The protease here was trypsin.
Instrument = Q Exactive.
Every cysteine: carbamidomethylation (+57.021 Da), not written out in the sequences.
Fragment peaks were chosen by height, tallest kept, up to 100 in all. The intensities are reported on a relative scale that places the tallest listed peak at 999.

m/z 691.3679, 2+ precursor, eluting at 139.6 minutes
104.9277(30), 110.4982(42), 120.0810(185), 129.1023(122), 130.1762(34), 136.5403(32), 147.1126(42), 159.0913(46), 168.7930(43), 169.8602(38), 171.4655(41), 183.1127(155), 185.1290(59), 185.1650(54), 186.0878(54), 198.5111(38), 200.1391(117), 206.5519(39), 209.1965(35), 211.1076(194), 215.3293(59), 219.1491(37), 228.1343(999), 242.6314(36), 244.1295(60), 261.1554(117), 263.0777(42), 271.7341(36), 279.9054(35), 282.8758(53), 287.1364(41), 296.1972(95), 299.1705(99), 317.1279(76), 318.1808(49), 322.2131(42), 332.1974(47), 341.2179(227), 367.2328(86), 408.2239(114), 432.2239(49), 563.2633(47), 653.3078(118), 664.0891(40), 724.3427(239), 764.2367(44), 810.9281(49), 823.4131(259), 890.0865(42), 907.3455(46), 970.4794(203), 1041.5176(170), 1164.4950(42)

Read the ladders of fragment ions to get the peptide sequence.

The precursor ion (m/z 691.3679, charge 2+) has a neutral mass of 1380.721 Da.

y series, C-terminal residue first, counted from water plus a proton (19.018):
y1 147.1126: +128.0948 = K
y2 261.1554: +114.0428 = N
y3 408.2239: +147.0685 = F
y5 653.3078: +245.0839 = a gap, perhaps M + N
y6 724.3427: +71.0349 = A
y7 823.4131: +99.0704 = V
y8 970.4794: +147.0663 = F
y9 1041.5176: +71.0382 = A
Last y ion to MH+: 340.21 = a gap, not read here

For the b series, read from the N-terminus and start from a proton (1.007):
b2 228.1343: +227.1270 = a gap, perhaps A + R, or L/I + N, or Q + V
b3 341.2179: +113.0836 = L/I

From these steps alone: (227.1270 Da)LAFVA(245.0839 Da)FNK. Mass does not tell L from I, so L stands for either.

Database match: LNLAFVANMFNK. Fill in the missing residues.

227.1270: LN, 227.127 by calculation
245.0839: NM, 245.083 by calculation
The whole peptide comes to 1380.722 Da, against 1380.721 measured.

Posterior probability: 99%
Annotation: {"120.08": "F immonium", "129.10": "y1-H2O", "147.11": "y1", "185.13": "internal LA", "186.09": "internal AN", "200.14": "a2", "211.11": "b2-NH3", "228.13": "b2", "244.13": "y2-NH3", "261.16": "y2", "299.17": "internal NLA", "317.13": "internal ANM", "318.18": "internal AFV", "332.20": "internal LAF", "341.22": "b3", "408.22": "y3", "432.22": "internal FVAN", "653.31": "y5", "724.34": "y6", "823.41": "y7", "970.48": "y8", "1041.52": "y9"}